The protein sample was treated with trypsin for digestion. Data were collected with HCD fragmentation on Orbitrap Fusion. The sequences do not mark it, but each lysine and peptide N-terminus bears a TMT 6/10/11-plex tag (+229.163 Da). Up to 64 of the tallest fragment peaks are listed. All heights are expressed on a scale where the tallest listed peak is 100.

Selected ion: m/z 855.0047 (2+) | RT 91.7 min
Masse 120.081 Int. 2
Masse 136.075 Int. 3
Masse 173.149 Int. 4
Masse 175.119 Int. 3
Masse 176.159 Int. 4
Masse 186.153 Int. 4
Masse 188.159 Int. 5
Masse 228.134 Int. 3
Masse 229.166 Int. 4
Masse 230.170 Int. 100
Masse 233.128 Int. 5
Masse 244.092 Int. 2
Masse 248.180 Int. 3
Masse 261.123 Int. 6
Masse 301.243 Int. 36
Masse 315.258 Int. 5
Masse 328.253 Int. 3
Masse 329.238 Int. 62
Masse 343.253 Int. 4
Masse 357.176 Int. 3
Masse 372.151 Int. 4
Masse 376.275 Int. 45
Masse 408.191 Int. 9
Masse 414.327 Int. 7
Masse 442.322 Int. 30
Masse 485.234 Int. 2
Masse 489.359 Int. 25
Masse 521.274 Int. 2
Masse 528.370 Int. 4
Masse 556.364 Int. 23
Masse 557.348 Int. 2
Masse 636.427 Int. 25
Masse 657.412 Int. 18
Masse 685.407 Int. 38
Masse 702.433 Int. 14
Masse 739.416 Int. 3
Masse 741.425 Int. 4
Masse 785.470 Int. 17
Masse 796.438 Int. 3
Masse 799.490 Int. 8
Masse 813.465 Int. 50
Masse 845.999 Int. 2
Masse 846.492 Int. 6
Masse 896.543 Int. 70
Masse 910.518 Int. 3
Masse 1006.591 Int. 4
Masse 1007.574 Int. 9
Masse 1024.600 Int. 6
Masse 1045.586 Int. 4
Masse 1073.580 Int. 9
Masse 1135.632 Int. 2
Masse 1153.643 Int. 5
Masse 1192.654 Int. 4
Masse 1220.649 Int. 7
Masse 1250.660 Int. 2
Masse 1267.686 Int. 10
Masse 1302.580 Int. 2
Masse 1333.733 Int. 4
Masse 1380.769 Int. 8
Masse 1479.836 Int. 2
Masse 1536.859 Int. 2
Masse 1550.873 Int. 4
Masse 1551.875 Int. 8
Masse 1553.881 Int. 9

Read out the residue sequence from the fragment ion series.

The precursor at m/z 855.0047 with charge 2+ has a neutral mass of 1707.995 Da.

y-ion series, C-terminus onward, starting at 19.018 (water plus a proton):
y1 376.275: +357.257 = K(+229.16)
y2 489.359: +113.084 = L/I
y3 636.427: +147.068 = F
y4 799.490: +163.063 = Y
y5 896.543: +97.053 = P
y6 1024.600: +128.057 = Q
y7 1153.643: +129.043 = E
y8 1267.686: +114.043 = N
y9 1380.769: +113.083 = L/I
Step from the final y ion to the whole peptide (MH+): 328.23 = V with the terminal +229.16

b series, read from the N-terminus, starting from a proton (1.007):
b1 329.238: +328.231 = V with the terminal +229.16
b2 442.322: +113.084 = L/I
b3 556.364: +114.042 = N
b4 685.407: +129.043 = E
b5 813.465: +128.058 = Q
b6 910.518: +97.053 = P
b7 1073.580: +163.062 = Y
b8 1220.649: +147.069 = F
b9 1333.733: +113.084 = L/I
From the last b ion to the whole peptide (MH+ - H2O): 357.26 = K(+229.16)

The matched peptide reads VINEQPYFLK and has a calculated mass of 1707.997 Da. The ladders do not distinguish L from I.

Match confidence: 99%
Assigned peaks: 120.081 (imm F) | 136.075 (imm Y) | 228.134 (int(IN)) | 230.170 (whole tag) | 233.128 (int(PY-CO)) | 244.092 (int(NE)) | 261.123 (int(PY)) | 301.243 (a1+) | 329.238 (b1+) | 357.176 (int(INE)) | 372.151 (int(NEQ)) | 376.275 (y1+) | 408.191 (int(PYF)) | 414.327 (a2+) | 442.322 (b2+) | 485.234 (int(INEQ)) | 489.359 (y2+) | 521.274 (int(PYFL)) | 528.370 (a3+) | 556.364 (b3+) | 636.427 (y3+) | 657.412 (a4+) | 685.407 (b4+) | 785.470 (a5+) | 796.438 (b5-NH3+) | 799.490 (y4+) | 813.465 (b5+) | 845.999 (parent-H2O++) | 846.492 (parent-NH3++) | 896.543 (y5+) | 910.518 (b6+) | 1007.574 (y6-NH3+) | 1024.600 (y6+) | 1045.586 (a7+) | 1073.580 (b7+) | 1135.632 (y7-H2O+) | 1153.643 (y7+) | 1192.654 (a8+) | 1220.649 (b8+) | 1250.660 (y8-NH3+) | 1267.686 (y8+) | 1333.733 (b9+) | 1380.769 (y9+)